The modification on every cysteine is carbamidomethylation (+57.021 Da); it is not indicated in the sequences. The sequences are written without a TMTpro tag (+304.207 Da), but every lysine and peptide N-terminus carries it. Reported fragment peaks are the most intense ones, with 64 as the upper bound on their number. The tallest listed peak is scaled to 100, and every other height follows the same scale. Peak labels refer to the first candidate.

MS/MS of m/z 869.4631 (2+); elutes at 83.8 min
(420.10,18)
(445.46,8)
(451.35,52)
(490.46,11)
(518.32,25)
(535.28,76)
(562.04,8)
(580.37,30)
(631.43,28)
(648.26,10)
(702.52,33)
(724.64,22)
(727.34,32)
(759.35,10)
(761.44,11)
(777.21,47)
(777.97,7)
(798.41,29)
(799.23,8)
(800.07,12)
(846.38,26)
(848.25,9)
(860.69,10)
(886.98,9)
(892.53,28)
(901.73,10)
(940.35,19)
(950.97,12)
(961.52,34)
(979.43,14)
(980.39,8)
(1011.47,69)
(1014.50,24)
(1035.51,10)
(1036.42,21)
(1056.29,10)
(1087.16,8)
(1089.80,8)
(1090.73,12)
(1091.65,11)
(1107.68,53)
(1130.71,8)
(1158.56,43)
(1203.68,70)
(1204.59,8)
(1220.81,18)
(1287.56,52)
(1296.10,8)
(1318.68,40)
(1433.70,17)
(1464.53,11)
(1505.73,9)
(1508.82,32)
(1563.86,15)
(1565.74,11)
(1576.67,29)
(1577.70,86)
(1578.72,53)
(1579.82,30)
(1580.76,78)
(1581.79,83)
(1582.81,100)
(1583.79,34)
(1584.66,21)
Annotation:
451.35  y1 +K
580.37  y2 +E
727.34  y3 +F
798.41  y4 +A
961.52  y5 +Y
1203.68  y7 +LE
1318.68  y8 +D
420.10  b1 +D
535.28  b2 +D
648.26  b3 +L
940.35  b5 +EY
1011.47  b6 +A
1158.56  b7 +F
1287.56  b8 +E
759.35  b4-H2O
1130.71  a7
860.69  parent-H2O^2
799.23  y4 iso1
1204.59  y7 iso1
Proposed sequence: DDLEYAFEK
Estimated probability: 0.99
Modifications: only the fixed ones | Formula: C67[13C]14H122N12[15N]4O25 | Monoisotopic mass: 1736.9118 Da | Matched intensity: 36% | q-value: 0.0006 | Protein match: UDP-glucuronosyltransferase (Ugt2b1, Q8R084) | Protein positions: 84-92 | Measured neutral mass: 1736.912 Da | Order taken from the database: none

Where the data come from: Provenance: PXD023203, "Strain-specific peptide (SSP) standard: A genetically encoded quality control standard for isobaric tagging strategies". Sample organism: Mus musculus. Conditions of this sample: material: liver; mixed channels: liver from 8 mouse strains (129S1/SvImJ, A/J, C57BL/6J, CAST/EiJ, NOD/ShiLtJ, NZO/HlLtJ, PWK/PhJ, WSB/EiJ). Protein digestion was performed with trypsin. Run on Orbitrap Eclipse, fragmented with CID. Fragment tolerance: 0.5 m/z.